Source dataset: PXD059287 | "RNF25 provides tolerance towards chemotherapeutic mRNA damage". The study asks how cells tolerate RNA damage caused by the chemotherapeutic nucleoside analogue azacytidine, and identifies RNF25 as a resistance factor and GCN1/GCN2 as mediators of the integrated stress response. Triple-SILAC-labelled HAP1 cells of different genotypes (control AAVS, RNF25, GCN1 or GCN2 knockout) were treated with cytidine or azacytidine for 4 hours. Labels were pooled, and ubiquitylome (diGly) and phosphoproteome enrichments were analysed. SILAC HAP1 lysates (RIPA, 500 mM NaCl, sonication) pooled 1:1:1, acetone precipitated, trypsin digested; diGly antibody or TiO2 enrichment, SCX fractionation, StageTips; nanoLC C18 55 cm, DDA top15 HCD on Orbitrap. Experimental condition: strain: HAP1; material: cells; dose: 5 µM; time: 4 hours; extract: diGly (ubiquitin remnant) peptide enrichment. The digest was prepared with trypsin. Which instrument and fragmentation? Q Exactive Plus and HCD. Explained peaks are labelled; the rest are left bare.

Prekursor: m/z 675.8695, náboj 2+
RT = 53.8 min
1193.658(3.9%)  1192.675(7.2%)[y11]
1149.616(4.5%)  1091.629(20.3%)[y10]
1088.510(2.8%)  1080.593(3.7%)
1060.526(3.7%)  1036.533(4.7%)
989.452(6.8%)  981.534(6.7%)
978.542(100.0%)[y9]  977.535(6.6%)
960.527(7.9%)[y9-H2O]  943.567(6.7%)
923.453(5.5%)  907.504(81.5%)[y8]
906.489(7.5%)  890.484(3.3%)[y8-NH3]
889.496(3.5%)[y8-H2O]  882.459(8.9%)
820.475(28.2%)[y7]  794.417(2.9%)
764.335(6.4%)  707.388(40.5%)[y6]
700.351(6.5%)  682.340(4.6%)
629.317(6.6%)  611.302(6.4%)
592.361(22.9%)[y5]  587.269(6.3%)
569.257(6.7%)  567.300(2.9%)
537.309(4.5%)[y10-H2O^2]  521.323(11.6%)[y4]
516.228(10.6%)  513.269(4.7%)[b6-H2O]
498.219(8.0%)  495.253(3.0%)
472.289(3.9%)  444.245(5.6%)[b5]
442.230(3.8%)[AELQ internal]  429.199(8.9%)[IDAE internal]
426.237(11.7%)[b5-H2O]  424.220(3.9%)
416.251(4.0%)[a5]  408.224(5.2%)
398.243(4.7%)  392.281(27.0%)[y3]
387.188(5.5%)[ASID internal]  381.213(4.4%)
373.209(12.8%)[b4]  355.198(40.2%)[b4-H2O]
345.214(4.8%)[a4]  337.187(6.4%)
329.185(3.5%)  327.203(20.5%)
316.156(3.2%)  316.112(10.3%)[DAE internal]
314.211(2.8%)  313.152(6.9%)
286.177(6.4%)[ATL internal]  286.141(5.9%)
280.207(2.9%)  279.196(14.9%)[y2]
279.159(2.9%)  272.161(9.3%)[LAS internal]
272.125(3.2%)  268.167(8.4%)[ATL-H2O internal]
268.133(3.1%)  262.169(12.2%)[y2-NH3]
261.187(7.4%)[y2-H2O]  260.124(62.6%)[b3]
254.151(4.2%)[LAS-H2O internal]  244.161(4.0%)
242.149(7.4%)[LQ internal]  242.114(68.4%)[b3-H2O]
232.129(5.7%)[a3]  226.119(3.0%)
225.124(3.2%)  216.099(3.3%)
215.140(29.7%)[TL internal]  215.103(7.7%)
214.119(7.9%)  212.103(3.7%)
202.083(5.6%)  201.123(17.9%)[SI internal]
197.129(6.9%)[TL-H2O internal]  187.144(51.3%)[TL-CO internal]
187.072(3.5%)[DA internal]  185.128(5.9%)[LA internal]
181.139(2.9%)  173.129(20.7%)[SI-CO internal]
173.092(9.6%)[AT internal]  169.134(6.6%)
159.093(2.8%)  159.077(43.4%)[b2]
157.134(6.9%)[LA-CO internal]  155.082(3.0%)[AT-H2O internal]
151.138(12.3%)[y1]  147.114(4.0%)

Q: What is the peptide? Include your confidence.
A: SATLASIDAELQK(+4.03) 90%

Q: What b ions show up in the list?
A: b2, b3, b4 and b5.